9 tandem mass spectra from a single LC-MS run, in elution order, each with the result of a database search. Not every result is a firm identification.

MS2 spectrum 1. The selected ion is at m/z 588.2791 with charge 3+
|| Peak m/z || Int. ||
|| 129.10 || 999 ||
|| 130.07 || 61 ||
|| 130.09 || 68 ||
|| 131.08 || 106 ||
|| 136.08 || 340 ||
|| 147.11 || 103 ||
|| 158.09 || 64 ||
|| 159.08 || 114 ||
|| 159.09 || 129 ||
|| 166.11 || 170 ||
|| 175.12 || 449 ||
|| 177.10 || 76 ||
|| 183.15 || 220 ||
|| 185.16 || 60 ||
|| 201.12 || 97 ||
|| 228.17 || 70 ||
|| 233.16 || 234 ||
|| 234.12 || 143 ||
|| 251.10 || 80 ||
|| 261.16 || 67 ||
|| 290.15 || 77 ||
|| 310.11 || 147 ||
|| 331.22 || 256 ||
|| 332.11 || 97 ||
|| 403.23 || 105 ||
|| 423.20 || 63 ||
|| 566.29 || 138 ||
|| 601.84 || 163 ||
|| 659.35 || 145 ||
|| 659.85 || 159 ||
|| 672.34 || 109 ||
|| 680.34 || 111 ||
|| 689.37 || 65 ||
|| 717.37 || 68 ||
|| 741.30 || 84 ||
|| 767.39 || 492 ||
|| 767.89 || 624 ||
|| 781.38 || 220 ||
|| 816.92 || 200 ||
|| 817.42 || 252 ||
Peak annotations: 175.12 -> y1; 290.15 -> y2; 403.23 -> y3; 566.29 -> y4; 680.34 -> y5; 781.38 -> y6; 159.08 -> b2; 741.30 -> b7; 158.09 -> y1-NH3; 131.08 -> a2; 310.11 -> int N[+0.9840]GH; 423.20 -> int N[+0.9840]GHI; 136.08 -> Imm-Y
Match: GTN[+0.9840]GHIC[+57.0215]IQTNYLDR (confidence 0.95)
PTMs: deamidation on N3 and carbamidomethylation on C7
Molecular formula: C73H115N23O26S
Matched intensity: 28%
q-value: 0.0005
Source protein: 2-dehydro-3-deoxy-phosphogluconate aldolase (eda, C7G665)
Observed mass: 1761.815 Da

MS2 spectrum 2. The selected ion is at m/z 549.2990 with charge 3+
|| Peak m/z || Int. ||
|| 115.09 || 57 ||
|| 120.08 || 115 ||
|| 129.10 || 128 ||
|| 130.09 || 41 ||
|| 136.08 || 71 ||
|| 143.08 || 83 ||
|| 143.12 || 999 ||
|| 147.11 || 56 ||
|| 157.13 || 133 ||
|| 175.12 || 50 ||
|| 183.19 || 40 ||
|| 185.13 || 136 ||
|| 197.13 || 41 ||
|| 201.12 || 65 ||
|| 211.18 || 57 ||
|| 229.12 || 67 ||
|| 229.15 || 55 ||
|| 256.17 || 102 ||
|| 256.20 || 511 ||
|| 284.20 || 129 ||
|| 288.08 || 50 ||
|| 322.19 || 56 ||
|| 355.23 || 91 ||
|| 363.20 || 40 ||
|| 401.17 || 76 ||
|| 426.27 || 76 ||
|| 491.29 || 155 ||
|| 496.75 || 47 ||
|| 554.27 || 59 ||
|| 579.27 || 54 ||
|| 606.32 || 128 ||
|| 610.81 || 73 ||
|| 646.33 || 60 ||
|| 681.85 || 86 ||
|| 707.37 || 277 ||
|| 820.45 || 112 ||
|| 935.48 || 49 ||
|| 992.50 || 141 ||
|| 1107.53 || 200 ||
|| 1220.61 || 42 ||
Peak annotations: 147.11 -> y1; 491.29 -> y4; 606.32 -> y5; 707.37 -> y6; 820.45 -> y7; 935.48 -> y8; 992.50 -> y9; 496.75 -> y9++; 1107.53 -> y10; 554.27 -> y10++; 1220.61 -> y11; 610.81 -> y11++; 646.33 -> y12++; 681.85 -> y13++; 284.20 -> b2; 355.23 -> b3; 426.27 -> b4; 129.10 -> y1-H2O; 130.09 -> y1-NH3; 143.12 -> a1; 256.20 -> a2; 115.09 -> int AA-CO; 143.08 -> int AA; 157.13 -> int LA-CO; 185.13 -> int LA; 201.12 -> int LD-CO; 229.12 -> int LD; 256.17 -> int LAA; 288.08 -> int DGD; 401.17 -> int LDGD
Match: [+57.0215]-ILAALDGDITDSTRK (confidence 0.65); or something else (confidence 0.35)
Observed mass: 1644.875 Da

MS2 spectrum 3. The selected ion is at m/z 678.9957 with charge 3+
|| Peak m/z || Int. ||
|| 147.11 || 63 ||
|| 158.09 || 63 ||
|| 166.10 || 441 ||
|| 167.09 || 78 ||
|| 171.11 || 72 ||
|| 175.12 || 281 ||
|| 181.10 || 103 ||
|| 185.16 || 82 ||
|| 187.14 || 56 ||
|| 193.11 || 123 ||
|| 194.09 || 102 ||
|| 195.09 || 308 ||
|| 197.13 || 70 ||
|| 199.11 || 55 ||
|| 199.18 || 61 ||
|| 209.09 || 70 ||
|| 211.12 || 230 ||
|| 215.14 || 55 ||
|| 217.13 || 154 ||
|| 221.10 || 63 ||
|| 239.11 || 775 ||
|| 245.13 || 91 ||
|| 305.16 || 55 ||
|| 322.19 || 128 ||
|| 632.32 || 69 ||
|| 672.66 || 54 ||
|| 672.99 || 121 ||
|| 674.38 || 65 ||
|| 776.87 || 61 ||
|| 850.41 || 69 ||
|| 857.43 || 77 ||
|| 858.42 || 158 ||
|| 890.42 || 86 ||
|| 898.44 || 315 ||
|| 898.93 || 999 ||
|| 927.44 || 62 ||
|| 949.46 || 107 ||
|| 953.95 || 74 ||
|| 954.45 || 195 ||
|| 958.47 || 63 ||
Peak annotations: 175.12 -> y1; 322.19 -> y2; 632.32 -> y4; 858.42 -> y6; 776.87 -> y11++; 850.41 -> y12++; 898.93 -> y13++; 949.46 -> y14++; 239.11 -> b2; 158.09 -> y1-NH3; 305.16 -> y2-NH3; 890.42 -> y13-NH3++; 221.10 -> b2-H2O; 211.12 -> a2; 672.99 -> prec-H2O+++; 171.11 -> int TP-CO; 181.10 -> int TP-H2O; 199.11 -> int TP; 217.13 -> int PF-CO; 245.13 -> int PF
Match: HTPFFNNYRPQ[+0.9840]FYFR (confidence 0.60); or HTPFFN[+0.9840]NYRPQFYFR (confidence 0.25); or HTPFFNN[+0.9840]YRPQFYFR (confidence 0.10)
These differ only in where the modification sits.
Source protein: Elongation factor Tu (tuf, C7GG86)
Observed mass: 2033.965 Da

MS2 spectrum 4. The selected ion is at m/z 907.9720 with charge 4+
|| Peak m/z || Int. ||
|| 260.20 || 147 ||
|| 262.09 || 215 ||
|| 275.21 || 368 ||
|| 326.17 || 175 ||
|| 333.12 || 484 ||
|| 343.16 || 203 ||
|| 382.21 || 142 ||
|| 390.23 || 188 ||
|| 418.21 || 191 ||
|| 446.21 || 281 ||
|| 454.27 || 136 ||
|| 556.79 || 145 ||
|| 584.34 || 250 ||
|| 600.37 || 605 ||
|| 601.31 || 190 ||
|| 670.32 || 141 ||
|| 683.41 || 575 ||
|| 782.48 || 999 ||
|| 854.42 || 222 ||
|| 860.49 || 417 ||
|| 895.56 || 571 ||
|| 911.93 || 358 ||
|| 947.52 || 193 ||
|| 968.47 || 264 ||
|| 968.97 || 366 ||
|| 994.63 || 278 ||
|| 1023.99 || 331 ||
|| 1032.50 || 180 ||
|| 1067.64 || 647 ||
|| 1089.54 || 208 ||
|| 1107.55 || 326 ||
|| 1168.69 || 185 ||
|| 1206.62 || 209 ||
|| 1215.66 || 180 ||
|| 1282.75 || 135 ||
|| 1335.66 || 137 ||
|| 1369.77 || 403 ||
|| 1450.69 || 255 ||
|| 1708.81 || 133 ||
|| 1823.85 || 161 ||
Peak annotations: 275.21 -> y2; 390.23 -> y3; 600.37 -> y5; 860.49 -> y7; 947.52 -> y8; 1107.55 -> y9; 1206.62 -> y10; 1335.66 -> y11; 1450.69 -> y12; 854.42 -> y15++; 911.93 -> y16++; 968.47 -> y17++; 1032.50 -> y18++; 584.34 -> b5; 683.41 -> b6; 782.48 -> b7; 895.56 -> b8; 994.63 -> b9; 1089.54 -> y9-H2O; 1023.99 -> y18-NH3++; 326.17 -> int PID; 343.16 -> int LDN; 454.27 -> int PIDK; 968.97 -> y17++ iso1
Match: KLDNLVVIVDNNNLQIDGTVDEVC[+57.0215]SPYPIDKK at M+1 (confidence 0.65); or KLDNLVVIVDNN[+0.9840]NLQIDGTVDEVC[+57.0215]SPYPIDKK (confidence 0.10); or KLDNLVVIVDNNN[+0.9840]LQIDGTVDEVC[+57.0215]SPYPIDKK (confidence 0.10); or KLDNLVVIVDN[+0.9840]NNLQIDGTVDEVC[+57.0215]SPYPIDKK (confidence 0.10)
The extra dalton could be deamidation or an isotope peak.
Source protein: Transketolase 1 (tktA, C7GFA3)
Observed mass: 3627.859 Da (M+1 peak)

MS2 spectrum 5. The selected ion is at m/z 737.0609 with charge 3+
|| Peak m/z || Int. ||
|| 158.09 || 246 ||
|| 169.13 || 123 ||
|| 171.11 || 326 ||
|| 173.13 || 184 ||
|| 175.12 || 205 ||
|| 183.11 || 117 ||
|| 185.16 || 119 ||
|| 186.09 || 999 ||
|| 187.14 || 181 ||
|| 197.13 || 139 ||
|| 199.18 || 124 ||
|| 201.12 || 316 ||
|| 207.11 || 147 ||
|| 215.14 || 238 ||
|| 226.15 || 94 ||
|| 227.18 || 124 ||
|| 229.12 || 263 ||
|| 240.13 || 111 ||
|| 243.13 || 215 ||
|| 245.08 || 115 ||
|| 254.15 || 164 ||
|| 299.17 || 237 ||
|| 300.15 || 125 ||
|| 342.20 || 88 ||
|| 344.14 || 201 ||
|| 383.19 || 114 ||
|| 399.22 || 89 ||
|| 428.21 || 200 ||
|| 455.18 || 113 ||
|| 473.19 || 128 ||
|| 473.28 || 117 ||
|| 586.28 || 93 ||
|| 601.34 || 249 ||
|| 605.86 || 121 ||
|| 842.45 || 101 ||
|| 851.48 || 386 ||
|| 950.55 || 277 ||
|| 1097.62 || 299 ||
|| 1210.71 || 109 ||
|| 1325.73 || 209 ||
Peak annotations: 175.12 -> y1; 473.28 -> y4; 601.34 -> y5; 851.48 -> y7; 950.55 -> y8; 1097.62 -> y9; 1210.71 -> y10; 605.86 -> y10++; 1325.73 -> y11; 186.09 -> b2; 299.17 -> b3; 428.21 -> b4; 158.09 -> a2; 171.11 -> int GL; 201.12 -> int EV-CO; 215.14 -> int LE-CO; 229.12 -> int EV; 243.13 -> int LE; 245.08 -> int ED; 300.15 -> int GLE; 342.20 -> int LEV; 344.14 -> int VED; 399.22 -> int GLEV; 473.19 -> int EVED
Match: [+57.0215]-AGLEVEDIDLFVLHQANLR (confidence 0.75); or something else (confidence 0.25)
Observed mass: 2208.161 Da

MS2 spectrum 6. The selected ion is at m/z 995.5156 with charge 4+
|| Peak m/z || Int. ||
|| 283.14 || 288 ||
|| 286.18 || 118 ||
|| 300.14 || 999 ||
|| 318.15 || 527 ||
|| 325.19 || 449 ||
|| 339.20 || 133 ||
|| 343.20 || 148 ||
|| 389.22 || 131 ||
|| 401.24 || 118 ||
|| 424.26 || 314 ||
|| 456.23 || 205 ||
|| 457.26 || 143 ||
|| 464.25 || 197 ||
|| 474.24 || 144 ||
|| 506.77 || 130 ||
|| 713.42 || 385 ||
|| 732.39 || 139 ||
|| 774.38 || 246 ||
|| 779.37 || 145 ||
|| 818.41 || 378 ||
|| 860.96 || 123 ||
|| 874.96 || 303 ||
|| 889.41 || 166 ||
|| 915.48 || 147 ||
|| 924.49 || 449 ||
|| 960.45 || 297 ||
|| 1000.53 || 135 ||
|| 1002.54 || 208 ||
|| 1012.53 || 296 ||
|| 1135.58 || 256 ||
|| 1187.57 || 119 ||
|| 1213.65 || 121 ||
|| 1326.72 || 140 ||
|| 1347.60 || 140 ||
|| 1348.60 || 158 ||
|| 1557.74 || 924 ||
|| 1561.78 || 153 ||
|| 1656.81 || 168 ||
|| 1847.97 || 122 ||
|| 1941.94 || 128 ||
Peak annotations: 464.25 -> y4; 774.38 -> y6; 889.41 -> y7; 960.45 -> y8; 1187.57 -> y10; 1347.60 -> y11; 1557.74 -> y13; 779.37 -> y13++; 1656.81 -> y14; 1941.94 -> y17; 1561.78 -> y28++; 1135.58 -> y31+++; 318.15 -> b3; 474.24 -> b5; 389.22 -> y3-H2O; 300.14 -> b3-H2O; 456.23 -> b5-H2O; 283.14 -> int PNA; 286.18 -> int SVV; 343.20 -> int SVVG; 1348.60 -> y11 iso1
Match: MSVVGVPNAPAHIEGIVNLHGDIVPIC[+57.0215]NLADYFGYPK at M+2 (confidence 0.85); or something else (confidence 0.15)
PTMs: carbamidomethylation on C27
Molecular formula: C181H278N46O51S2
Matched intensity: 57%
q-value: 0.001
Observed mass: 3978.033 Da (M+2 peak)

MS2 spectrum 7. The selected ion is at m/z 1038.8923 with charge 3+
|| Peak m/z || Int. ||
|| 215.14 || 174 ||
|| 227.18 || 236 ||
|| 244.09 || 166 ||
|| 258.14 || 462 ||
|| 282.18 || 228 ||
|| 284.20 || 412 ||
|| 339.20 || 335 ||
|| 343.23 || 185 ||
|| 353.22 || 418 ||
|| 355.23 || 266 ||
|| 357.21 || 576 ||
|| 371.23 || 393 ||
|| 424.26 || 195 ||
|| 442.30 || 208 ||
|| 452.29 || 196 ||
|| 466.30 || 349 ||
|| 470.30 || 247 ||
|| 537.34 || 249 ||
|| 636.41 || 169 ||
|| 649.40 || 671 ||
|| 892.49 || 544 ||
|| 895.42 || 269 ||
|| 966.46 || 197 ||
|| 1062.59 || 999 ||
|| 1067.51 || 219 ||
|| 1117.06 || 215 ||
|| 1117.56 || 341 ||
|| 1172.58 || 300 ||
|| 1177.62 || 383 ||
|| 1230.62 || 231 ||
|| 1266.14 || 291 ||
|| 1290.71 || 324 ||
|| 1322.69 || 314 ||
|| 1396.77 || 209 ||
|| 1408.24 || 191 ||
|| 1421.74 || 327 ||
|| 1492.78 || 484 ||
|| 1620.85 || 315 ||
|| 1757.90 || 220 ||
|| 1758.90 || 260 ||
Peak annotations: 649.40 -> y5; 892.49 -> y8; 1062.59 -> y10; 1177.62 -> y11; 1290.71 -> y12; 1421.74 -> y13; 1492.78 -> y14; 1620.85 -> y15; 1757.90 -> y16; 1117.06 -> y21++; 1230.62 -> y23++; 1266.14 -> y24++; 1322.69 -> y25++; 357.21 -> b4; 470.30 -> b5; 1172.58 -> y22-NH3++; 282.18 -> b3-H2O; 339.20 -> b4-H2O; 452.29 -> b5-H2O; 636.41 -> b7-H2O; 442.30 -> a5; 227.18 -> int IL; 244.09 -> int GAD; 258.14 -> int SIG; 284.20 -> int IGI; 355.23 -> int GILA; 371.23 -> int SIGI; 1117.56 -> y21++ iso1; 1758.90 -> y16 iso1
Match: VSIGILAVQGAFAEHQAMLDGLGADTFLIR at M+1 (confidence 0.90)
PTMs: none
Molecular formula: C140H225N37O41S
Matched intensity: 79%
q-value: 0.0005
Source protein: Pyridoxal 5'-phosphate synthase subunit PdxT (pdxT, C7GBJ8)
Observed mass: 3113.655 Da (M+1 peak)

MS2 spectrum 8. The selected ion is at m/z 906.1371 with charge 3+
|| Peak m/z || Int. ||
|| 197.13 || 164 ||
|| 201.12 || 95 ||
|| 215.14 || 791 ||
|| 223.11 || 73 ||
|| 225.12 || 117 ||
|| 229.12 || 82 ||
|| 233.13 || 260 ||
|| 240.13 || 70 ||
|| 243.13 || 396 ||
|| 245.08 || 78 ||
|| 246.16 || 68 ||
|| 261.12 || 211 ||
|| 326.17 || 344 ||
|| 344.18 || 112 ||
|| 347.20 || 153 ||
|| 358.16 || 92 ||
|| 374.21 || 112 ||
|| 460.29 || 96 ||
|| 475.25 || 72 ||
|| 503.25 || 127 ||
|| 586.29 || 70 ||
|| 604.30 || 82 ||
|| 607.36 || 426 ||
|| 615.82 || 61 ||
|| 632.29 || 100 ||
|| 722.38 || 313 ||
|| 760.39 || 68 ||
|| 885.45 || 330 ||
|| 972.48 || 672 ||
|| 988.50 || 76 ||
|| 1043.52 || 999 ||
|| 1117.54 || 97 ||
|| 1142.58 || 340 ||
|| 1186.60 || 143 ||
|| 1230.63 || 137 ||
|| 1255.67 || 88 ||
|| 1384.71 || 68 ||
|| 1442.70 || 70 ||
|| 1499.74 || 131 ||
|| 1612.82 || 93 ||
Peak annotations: 246.16 -> y2; 347.20 -> y3; 460.29 -> y4; 607.36 -> y5; 722.38 -> y6; 885.45 -> y7; 972.48 -> y8; 1043.52 -> y9; 1142.58 -> y10; 1255.67 -> y11; 1384.71 -> y12; 1499.74 -> y13; 1612.82 -> y14; 1186.60 -> y20++; 243.13 -> b2; 344.18 -> b3; 604.30 -> b5; 225.12 -> b2-H2O; 326.17 -> b3-H2O; 586.29 -> b5-H2O; 1442.70 -> b12-H2O; 988.50 -> b17-H2O++; 215.14 -> a2; 201.12 -> int LD-CO; 229.12 -> int LD; 233.13 -> int PY-CO; 245.08 -> int DE; 261.12 -> int PY; 358.16 -> int LDE; 374.21 -> int PYL; 475.25 -> int ITPY; 503.25 -> int PYLE; 632.29 -> int PYLEE; 760.39 -> int PYLEEK
Match: EITPYLEEKLDELVASYDFLTAR at M+1 (confidence 0.99)
PTMs: none
Molecular formula: C124H191N27O41
Matched intensity: 92%
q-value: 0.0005
Source protein: Acetylornithine aminotransferase (argD, C7GEH9)
Observed mass: 2715.389 Da (M+1 peak)

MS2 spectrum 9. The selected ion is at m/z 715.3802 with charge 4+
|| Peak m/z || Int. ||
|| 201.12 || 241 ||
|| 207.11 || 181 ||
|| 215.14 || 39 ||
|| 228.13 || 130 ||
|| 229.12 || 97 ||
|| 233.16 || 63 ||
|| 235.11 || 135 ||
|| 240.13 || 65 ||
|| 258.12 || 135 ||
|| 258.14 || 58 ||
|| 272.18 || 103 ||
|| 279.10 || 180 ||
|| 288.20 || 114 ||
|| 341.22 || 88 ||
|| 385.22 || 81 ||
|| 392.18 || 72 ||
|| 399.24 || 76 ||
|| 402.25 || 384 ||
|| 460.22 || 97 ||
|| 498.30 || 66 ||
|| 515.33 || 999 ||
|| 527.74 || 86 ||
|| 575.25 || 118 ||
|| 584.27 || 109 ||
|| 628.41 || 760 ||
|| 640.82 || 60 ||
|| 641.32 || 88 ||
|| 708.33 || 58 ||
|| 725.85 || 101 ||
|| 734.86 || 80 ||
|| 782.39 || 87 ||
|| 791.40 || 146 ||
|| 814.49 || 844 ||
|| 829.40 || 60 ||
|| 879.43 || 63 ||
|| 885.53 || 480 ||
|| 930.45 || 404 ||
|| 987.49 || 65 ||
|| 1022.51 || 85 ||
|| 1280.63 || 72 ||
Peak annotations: 288.20 -> y2; 402.25 -> y3; 515.33 -> y4; 628.41 -> y5; 814.49 -> y6; 885.53 -> y7; 460.22 -> b4; 575.25 -> b5; 527.74 -> b10++; 584.27 -> b11++; 1280.63 -> b12; 640.82 -> b12++; 734.86 -> b14++; 791.40 -> b15++; 930.45 -> b17++; 1022.51 -> b19++; 385.22 -> y3-NH3; 498.30 -> y4-NH3; 399.24 -> y6-NH3++; 725.85 -> b14-H2O++; 782.39 -> b15-H2O++; 201.12 -> int SL; 215.14 -> int LT; 228.13 -> int LN; 229.12 -> int DI; 240.13 -> int KE-H2O; 258.12 -> int AW; 258.14 -> int KE; 279.10 -> int YD; 341.22 -> int LLN; 392.18 -> int LYD; 641.32 -> b12++ iso1
Match: AMKEN[+0.9840]GADVHILTSLYDIAWLLNIR at M+1 (confidence 0.90)
PTMs: deamidation on N5
Molecular formula: C129H205N33O38S
Matched intensity: 90%
Source protein: Aminopeptidase (RIL182_03091, C7GEY3)
Observed mass: 2857.492 Da (M+1 peak)

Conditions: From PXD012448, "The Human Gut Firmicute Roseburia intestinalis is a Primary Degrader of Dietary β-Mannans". Derived from Roseburia intestinalis L1-82. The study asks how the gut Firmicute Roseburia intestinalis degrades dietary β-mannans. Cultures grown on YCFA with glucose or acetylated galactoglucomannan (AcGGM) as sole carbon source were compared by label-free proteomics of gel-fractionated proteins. The sample: strain: L1-82; genome: PRJNA30005; medium: YCFA with 0.5% glucose; time: mid-exponential phase. The proteins underwent trypsin digestion. MS/MS on Q Exactive, fragmentation by HCD.